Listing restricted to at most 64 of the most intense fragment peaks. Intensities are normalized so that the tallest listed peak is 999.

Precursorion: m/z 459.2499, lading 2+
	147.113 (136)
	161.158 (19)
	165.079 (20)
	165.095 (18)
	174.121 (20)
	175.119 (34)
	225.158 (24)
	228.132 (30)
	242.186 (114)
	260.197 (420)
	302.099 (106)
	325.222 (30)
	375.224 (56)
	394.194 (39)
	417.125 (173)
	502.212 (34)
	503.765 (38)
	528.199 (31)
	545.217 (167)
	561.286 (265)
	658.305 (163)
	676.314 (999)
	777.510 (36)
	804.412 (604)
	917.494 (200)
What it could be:
1. IKDGEDLK (0.99)
Modified residues: none | Mass error: -1.4 ppm | Backbone bonds with an ion: 6 of 7 | Protein match: LIM domain and actin-binding protein 1 (LIMA1, Q9UHB6) | Location: 145-152 | Order not fixed by the main ion series: G4-E5
Ion assignments: 147.113 y1, 225.158 b2-NH3, 242.186 b2, 260.197 y2, 302.099 int DGE, 375.224 y3, 394.194 y7-NH3 2+, 417.125 int DGED, 561.286 y5, 658.305 b6, 676.314 y6, 804.412 y7, 917.494 prec

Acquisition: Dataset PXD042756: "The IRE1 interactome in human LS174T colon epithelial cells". Species: Homo sapiens. Sample conditions: strain: LS174T; material: colon epithelial cell line. Proteins were cut into peptides with trypsin. The spectra were recorded on Q Exactive. Fragment peaks have been charge-reduced to 1+ wherever their charge could be determined.